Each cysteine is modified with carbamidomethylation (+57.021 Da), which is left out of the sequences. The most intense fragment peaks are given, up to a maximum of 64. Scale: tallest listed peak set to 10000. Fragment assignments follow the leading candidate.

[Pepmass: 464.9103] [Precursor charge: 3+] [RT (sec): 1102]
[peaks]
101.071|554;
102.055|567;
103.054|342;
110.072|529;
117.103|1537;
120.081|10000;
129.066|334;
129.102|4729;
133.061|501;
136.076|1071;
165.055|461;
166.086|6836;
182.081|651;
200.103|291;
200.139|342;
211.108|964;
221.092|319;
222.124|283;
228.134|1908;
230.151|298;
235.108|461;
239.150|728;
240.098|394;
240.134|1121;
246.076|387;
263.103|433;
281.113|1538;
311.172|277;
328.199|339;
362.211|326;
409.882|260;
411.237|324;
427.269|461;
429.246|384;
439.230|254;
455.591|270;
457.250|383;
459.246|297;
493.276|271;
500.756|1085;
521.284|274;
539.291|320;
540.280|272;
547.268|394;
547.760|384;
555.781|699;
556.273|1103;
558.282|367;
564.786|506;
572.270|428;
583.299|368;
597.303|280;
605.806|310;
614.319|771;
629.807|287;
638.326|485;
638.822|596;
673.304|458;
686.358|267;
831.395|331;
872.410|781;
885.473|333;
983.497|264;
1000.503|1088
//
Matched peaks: 166.086 y1, 281.113 y2, 583.299 y10^2, 228.134 b2, 427.269 b4, 457.250 b8^2, 521.284 b9^2, 614.319 b11^2, 263.103 y2-H2O, 638.326 y11-H2O^2, 638.822 y11-NH3^2, 211.108 b2-NH3, 605.806 b11-NH3^2, 200.139 a2, 200.103 int(AQ), 230.151 int(TK), 328.199 int(QKA), 429.246 int(KAQT), 101.071 immonium Q, 102.055 immonium E, 120.081 immonium F
Leading candidate: VQKAQTKEQADF
Match confidence: 98%
PTMs: none; Share of listed intensity explained: 52%; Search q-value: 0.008; Observed mass: 1391.709 Da

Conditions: Species of origin: Homo sapiens. Recorded for this sample: material: prefrontal cortex, sarkosyl-insoluble filament extract; clinical group: FTLD-TDP type C; extract: sarkosyl-insoluble, chymotrypsin digest; fraction: 1. Digestion enzyme: chymotrypsin. Acquired on Q Exactive Plus with HCD.